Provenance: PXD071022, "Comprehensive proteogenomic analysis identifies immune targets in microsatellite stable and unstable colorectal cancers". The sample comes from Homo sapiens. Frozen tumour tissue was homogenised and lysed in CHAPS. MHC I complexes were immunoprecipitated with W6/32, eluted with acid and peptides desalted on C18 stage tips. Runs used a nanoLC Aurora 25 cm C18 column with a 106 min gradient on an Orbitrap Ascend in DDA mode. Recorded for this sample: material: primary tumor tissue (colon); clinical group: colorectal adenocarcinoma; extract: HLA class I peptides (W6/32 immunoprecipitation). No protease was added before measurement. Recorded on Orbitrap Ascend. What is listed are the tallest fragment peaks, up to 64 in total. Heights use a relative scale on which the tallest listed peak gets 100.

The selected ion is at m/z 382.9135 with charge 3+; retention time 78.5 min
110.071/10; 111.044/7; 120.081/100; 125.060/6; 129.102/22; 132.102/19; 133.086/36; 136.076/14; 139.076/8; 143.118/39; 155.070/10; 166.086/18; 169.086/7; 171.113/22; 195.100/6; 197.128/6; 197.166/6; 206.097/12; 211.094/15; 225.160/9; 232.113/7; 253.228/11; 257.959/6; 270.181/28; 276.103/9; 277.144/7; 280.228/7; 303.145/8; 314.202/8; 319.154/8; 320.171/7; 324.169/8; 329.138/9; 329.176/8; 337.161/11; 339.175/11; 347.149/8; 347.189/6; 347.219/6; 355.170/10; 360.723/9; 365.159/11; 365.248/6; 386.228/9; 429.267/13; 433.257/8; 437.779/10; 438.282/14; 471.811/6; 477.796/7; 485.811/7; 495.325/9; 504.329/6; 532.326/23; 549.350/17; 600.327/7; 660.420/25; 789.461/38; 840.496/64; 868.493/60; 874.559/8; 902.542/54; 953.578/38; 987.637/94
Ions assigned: 132.102 -> y1, 320.171 -> b2, 433.257 -> b3, 532.326 -> b4, 660.420 -> b5, 789.461 -> b6, 902.542 -> b7, 303.145 -> b2-NH3, 386.228 -> b6-H2O²⁺, 504.329 -> a4, 136.076 -> imm(Y)
Proposed peptides:
1. YRIVKEILI, near certain
Theoretical neutral mass: 1145.7172 Da
Error: +1.3 ppm
Cleavages seen: 7 of 8
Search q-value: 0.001
From protein: Inositol 1,4,5-trisphosphate-gated calcium channel ITPR2 (ITPR2, Q14571)
Location: 1179-1187
Residues whose order the peaks leave open: Y1-R2